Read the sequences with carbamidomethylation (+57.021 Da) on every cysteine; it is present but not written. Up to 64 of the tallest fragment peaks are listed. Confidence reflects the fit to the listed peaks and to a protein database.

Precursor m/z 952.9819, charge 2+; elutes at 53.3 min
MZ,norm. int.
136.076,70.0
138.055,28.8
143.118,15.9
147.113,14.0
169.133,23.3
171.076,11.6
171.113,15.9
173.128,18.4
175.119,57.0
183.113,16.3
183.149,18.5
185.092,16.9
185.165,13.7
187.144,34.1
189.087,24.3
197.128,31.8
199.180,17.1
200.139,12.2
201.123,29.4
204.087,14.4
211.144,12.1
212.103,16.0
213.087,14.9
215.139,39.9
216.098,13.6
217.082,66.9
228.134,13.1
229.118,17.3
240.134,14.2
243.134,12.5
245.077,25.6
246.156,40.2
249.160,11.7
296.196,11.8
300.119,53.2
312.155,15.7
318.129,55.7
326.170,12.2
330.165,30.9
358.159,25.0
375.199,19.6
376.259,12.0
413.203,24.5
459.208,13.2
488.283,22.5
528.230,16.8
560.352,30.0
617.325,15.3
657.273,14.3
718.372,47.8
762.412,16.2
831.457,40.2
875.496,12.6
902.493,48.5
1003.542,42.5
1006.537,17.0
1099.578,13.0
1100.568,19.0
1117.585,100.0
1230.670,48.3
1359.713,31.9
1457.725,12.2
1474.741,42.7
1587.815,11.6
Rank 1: SETLDELNTALTEIEAR (prob. 99%)
Mods: none; Theoretical neutral mass: 1903.9375 Da; Mass error: +6.2 ppm; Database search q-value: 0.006; From protein: short-chain-enoyl-CoA hydratase (crt, C7G753); Position in protein: 31-47; Specificity: one end was not made by the enzyme; Order not fixed by the main ion series: S1-E2
Peak annotations:
175.119: y1
187.144: TL-CO internal
189.087: a2
197.128: TL-H2O internal
200.139: LN-CO internal
201.123: LD-CO internal
215.139: TL internal
216.098: NT internal
217.082: b2
228.134: LN internal
229.118: LD internal
243.134: EL internal
245.077: DE internal
246.156: y2
300.119: b3-H2O
312.155: TLD-H2O internal
318.129: b3
330.165: TLD internal
358.159: LDE internal
375.199: y3
413.203: b4-H2O
459.208: ETLD internal
488.283: y4
528.230: b5-H2O
617.325: y5
657.273: b6-H2O
718.372: y6
831.457: y7
902.493: y8
1003.542: y9
1099.578: y10-H2O
1100.568: y10-NH3
1117.585: y10
1230.670: y11
1359.713: y12
1457.725: y13-NH3
1474.741: y13
1587.815: y14

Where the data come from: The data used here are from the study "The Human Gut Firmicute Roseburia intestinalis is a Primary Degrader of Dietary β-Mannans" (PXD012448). Sample source (organism): Roseburia intestinalis L1-82. Conditions of this sample: strain: L1-82; genome: PRJNA30005; medium: YCFA with 0.5% glucose; time: mid-exponential phase. Protease: trypsin. The instrument was Q Exactive, and the fragmentation method was HCD.